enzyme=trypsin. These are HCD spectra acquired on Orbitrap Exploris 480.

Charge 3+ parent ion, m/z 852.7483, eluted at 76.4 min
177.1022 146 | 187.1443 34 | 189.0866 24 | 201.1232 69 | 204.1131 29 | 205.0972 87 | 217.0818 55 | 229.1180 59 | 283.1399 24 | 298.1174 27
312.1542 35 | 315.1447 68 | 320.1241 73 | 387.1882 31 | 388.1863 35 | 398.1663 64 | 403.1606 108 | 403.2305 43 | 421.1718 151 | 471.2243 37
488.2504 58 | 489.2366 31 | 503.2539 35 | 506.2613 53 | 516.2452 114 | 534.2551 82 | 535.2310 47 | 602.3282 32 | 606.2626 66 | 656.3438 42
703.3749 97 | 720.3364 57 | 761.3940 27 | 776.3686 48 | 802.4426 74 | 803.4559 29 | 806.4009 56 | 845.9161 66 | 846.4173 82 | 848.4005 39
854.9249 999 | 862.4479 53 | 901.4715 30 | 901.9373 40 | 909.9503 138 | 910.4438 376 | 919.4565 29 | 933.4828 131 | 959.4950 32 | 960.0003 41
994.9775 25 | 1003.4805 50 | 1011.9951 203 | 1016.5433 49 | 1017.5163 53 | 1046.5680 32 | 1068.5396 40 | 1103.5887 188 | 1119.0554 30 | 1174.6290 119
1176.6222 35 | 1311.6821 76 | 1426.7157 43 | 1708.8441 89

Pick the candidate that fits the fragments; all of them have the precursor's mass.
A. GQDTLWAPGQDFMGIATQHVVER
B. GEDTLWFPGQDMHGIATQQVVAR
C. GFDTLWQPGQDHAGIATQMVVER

C = GFDTLWQPGQDHAGIATQMVVER.

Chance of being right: 99%
Ion assignments: a2 177.1022; int DT-28 189.0866; int VE-28 201.1232; b2 205.0972; int DT 217.0818; int VE 229.1180; int QPG 283.1399; int WQ 315.1447; b3 320.1241; int PGQD 398.1663; b4-18 403.1606; y3 403.2305; b4 421.1718; a5 506.2613; b5-18 516.2452; b5 534.2551; int PGQDHA 606.2626; y12^2 656.3438; b6 720.3364; y6 761.3940; y15^2 806.4009; y16-18^2 845.9161; y16-17^2 846.4173; b7 848.4005; y16^2 854.9249; y7 862.4479; y17-18^2 909.9503; y17-17^2 910.4438; y8 933.4828; y18-17^2 1003.4805; y18^2 1011.9951; y9 1046.5680; y19^2 1068.5396; y10 1103.5887; y20^2 1119.0554; y11 1174.6290; y12 1311.6821; y13 1426.7157; y16 1708.8441